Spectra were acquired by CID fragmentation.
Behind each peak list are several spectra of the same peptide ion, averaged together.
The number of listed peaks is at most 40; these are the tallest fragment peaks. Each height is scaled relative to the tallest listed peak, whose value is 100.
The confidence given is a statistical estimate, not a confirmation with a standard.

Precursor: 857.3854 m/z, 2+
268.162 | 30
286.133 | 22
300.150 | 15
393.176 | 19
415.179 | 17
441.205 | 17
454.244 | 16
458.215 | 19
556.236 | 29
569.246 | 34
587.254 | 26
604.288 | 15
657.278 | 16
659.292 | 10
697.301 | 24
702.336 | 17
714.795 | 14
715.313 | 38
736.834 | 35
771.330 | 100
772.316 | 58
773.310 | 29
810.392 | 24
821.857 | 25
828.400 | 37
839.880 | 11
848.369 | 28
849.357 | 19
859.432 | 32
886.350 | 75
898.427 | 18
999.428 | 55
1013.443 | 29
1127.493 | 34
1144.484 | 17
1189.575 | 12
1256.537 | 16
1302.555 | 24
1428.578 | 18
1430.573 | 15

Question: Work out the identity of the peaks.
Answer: 393.18 (y3); 556.24 (y4); 657.28 (y5); 772.32 (y6); 886.35 (y7); 999.43 (y8); 1127.49 (y9); 1256.54 (y10); 1428.58 (y12); 714.80 (y12^2); 771.33 (y13^2); 821.86 (y14^2); 458.22 (b5); 587.25 (b6); 715.31 (b7); 828.40 (b8); 268.16 (b3-18); 569.25 (b6-18); 697.30 (b7-18); 810.39 (b8-18); 848.37 (prec-18^2); 286.13 (int LGD); 415.18 (int LGDE); 773.31 (y6 isotope)

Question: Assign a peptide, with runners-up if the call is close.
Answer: {"ATLGDEQLNDTYDMK": 0.99}